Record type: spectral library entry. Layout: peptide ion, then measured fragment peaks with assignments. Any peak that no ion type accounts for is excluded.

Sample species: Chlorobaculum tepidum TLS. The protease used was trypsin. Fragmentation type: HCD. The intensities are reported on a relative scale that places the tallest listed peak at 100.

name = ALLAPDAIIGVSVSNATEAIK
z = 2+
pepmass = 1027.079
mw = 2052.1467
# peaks
185.128 100 b2; 186.088 10 int. NA; 213.087 27 int. PD; 284.124 98 int. APD; 298.213 100 b3
302.135 12 int. ATE; 355.161 21 int. APDA; 369.249 15 b4; 397.208 67 int. LAPD; 460.275 14 y4
561.324 25 y5; 581.330 18 b6; 632.363 15 y6; 746.404 17 y7; 833.433 26 y8
1019.537 51 y10; 1118.603 17 y11; 1175.627 72 y12; 1288.712 53 y13; 1684.906 35 y17
Probability: 99%